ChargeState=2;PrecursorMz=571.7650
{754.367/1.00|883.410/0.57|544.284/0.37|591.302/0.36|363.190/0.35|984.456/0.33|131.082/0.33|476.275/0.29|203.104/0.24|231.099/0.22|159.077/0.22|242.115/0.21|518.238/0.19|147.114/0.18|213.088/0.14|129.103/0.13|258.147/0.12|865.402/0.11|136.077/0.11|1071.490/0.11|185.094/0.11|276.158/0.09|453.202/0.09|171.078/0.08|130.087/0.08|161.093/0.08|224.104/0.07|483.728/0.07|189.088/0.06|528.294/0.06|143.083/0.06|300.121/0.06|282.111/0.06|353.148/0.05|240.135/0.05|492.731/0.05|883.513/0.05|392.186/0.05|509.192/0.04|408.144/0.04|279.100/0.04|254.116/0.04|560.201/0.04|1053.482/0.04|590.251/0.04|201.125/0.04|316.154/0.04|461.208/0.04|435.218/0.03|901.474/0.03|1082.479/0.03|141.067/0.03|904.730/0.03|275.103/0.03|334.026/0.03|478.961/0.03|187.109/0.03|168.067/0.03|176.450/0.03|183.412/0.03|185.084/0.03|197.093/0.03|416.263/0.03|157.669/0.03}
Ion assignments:
y1+: 147.114
y2+: 276.158
y3+: 363.190
y4+: 476.275
y5+: 591.302
y6+: 754.367
y7+: 883.410
y8+: 984.456
y8++: 492.731
y9+: 1071.490
b2+: 159.077
y1-H2O+: 129.103
y1-NH3+: 130.087
y2-H2O+: 258.147
y7-H2O+: 865.402
y8-H2O++: 483.728
y9-H2O+: 1053.482
b2-H2O+: 141.067
b3-H2O+: 242.115
a2+: 131.082
internal-ST-CO: 161.093
internal-ST-H2O: 171.078
internal-ST: 189.088
internal-LS: 201.125
internal-TE-CO: 203.104
internal-TE-H2O: 213.088
internal-TE: 231.099
internal-YD: 279.100
internal-DLS: 316.154
internal-YDL: 392.186
internal-EYD: 408.144
internal-TEYD: 509.192
immonium Y: 136.077
Call: ASTEYDLSEK, 0.99
PTMs: none; Chemical formula: C48H75N11O21; Theoretical neutral mass: 1141.5139 Da; Precursor mass error: +1.4 ppm; Intensity explained: 76%; Backbone bonds with an ion: 9 of 9; Protein: 60S ribosomal protein L3 (LOC113506956, A0A7E5WYP5); Species: Trichoplusia ni; Observed mass: 1141.515 Da; Peptide ends: one end was not made by the enzyme; Order taken from the database: none

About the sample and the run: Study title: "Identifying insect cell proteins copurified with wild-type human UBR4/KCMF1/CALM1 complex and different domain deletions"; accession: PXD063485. Organism: Trichoplusia ni. Recorded for this sample: strain: High Five cells; material: purified recombinant human UBR4/KCMF1/CALM1 complex with copurified insect proteins; extract: HisTrap affinity and size-exclusion purification. The enzyme used for digestion was trypsin. Peptides were fragmented with HCD and the spectra were recorded on Orbitrap Exploris 480.